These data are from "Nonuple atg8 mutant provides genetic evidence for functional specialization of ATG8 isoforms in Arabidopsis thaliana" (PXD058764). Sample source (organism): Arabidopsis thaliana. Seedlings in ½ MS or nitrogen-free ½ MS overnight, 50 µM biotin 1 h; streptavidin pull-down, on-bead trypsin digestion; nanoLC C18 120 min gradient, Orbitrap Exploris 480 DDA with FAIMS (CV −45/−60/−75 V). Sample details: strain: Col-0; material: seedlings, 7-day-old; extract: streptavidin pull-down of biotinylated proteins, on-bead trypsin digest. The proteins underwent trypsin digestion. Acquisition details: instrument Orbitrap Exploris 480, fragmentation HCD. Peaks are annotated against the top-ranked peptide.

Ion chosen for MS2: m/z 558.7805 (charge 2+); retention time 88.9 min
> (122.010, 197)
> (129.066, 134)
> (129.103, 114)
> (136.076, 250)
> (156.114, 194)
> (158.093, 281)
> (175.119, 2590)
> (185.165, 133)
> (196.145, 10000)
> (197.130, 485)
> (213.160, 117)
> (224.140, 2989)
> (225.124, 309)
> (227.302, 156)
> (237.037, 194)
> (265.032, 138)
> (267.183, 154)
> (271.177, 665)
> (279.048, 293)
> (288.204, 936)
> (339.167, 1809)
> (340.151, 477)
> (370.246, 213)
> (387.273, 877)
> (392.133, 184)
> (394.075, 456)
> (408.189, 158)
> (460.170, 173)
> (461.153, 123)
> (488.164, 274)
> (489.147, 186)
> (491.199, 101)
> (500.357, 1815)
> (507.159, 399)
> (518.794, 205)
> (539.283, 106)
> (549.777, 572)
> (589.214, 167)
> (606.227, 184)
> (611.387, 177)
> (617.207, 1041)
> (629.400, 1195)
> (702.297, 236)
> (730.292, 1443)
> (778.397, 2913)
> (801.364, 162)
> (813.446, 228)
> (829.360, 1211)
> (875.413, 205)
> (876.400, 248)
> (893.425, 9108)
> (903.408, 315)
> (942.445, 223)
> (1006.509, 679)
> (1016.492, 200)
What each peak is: none made
Peptide call: not identified
Measured neutral mass: 1115.546 Da